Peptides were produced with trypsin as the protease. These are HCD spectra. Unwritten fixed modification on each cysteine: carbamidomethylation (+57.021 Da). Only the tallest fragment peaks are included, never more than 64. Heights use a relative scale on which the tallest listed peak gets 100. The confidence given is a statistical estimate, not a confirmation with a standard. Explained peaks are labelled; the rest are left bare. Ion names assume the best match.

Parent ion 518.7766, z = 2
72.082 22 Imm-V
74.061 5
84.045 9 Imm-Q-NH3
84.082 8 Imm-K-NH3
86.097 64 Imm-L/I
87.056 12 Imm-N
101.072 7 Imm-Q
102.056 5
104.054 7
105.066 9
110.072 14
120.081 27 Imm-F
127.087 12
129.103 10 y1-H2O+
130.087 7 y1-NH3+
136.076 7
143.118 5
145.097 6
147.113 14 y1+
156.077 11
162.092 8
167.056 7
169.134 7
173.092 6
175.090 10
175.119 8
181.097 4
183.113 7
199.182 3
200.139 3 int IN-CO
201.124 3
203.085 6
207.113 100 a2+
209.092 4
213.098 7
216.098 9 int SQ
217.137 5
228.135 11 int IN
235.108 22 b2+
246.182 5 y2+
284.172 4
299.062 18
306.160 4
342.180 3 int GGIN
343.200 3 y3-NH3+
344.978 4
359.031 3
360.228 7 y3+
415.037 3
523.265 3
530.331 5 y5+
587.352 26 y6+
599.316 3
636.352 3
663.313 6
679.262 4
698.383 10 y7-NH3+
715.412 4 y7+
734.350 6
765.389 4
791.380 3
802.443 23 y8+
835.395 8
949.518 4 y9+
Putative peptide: SFSQGGINVK
Confidence in the match: firm
Mods: none
Monoisotopic mass: 1035.5349 Da
Precursor mass error: +3.6 ppm
Matched intensity: 63%
Bonds covered: 8 of 9
Neutral mass: 1035.539 Da
Order taken from the database: G6-I7